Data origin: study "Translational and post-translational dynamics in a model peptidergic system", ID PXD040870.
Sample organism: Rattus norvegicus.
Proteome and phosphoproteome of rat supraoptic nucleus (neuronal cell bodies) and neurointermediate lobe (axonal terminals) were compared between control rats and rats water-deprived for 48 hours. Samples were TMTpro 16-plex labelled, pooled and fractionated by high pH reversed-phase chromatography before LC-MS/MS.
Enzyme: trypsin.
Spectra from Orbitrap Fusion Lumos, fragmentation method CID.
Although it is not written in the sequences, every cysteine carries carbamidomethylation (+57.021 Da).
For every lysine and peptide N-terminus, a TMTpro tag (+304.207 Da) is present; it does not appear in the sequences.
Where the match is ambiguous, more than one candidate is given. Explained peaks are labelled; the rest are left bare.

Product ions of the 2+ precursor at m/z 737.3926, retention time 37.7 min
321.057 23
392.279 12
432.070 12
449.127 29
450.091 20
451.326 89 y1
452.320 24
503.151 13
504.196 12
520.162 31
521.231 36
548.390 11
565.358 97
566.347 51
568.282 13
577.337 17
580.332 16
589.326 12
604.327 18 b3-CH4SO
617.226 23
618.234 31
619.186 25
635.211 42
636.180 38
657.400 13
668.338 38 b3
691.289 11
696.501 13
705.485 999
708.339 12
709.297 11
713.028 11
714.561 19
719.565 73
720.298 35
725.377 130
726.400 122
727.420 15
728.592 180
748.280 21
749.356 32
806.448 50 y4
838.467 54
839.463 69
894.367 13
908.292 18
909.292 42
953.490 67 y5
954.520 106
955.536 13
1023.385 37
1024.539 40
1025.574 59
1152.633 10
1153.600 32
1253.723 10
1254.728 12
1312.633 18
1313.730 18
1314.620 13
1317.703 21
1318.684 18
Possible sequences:
  SEM(ox)PEEK 90%
Molecular formula: C50[13C]14H106N10[15N]4O22S
Monoisotopic mass: 1472.7678 Da
Cleavages seen: 3 of 6
Residues the ladder does not order: S1-E2, P4-E6